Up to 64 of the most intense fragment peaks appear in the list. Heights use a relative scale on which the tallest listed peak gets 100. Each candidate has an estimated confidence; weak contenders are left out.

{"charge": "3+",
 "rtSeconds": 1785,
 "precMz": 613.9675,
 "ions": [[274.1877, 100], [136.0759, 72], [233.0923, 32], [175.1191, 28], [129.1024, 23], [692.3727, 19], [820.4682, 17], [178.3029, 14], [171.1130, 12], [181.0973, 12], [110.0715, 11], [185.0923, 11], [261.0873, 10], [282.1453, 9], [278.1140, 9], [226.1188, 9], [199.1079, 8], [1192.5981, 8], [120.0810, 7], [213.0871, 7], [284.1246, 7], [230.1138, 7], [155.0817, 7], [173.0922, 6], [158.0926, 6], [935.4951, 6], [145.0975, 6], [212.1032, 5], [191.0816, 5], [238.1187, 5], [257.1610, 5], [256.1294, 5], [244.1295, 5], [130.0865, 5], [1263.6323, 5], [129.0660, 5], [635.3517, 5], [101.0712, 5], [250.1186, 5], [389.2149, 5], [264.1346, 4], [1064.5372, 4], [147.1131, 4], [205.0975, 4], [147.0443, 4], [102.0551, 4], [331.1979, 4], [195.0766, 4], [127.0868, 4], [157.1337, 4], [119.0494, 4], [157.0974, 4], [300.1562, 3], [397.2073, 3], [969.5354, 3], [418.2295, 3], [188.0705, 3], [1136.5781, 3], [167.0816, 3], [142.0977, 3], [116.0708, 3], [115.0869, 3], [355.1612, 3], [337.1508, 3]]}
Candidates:
#1 YNPTTAGAEDKGFVDVR, probability 99%
PTMs: none
Mass error: +0.4 ppm
Backbone bonds with an ion: 11 of 16
Protein match: Cathepsin L (O3P69_002288, A0AAW0V7J4)
Protein positions: 230-246
Species: Scylla paramamosain
Annotation:
m/z 101.0712: int AG-CO
m/z 102.0551: Imm-E
m/z 120.0810: Imm-F
m/z 129.0660: int AG
m/z 136.0759: Imm-Y
m/z 145.0975: int TA-CO
m/z 155.0817: int TA-H2O
m/z 158.0926: y1-NH3
m/z 171.1130: int PT-CO
m/z 173.0922: int TA
m/z 175.1191: y1
m/z 181.0973: int PT-H2O
m/z 199.1079: int PT
m/z 205.0975: int GF
m/z 212.1032: int NP
m/z 230.1138: int TAG
m/z 244.1295: int DK
m/z 250.1186: a2
m/z 257.1610: y2-NH3
m/z 261.0873: b2-NH3
m/z 274.1877: y2
m/z 278.1140: b2
m/z 282.1453: int PTT-H2O
m/z 300.1562: int PTT
m/z 389.2149: y3
m/z 635.3517: y5
m/z 692.3727: y6
m/z 820.4682: y7
m/z 935.4951: y8
m/z 1064.5372: y9
m/z 1192.5981: y11
m/z 1263.6323: y12

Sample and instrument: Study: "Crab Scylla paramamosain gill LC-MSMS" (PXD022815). The sample material stems from Scylla paramamosain. Proteins were cut into peptides with trypsin. The spectra come from Orbitrap Fusion Lumos, and fragmentation was by HCD.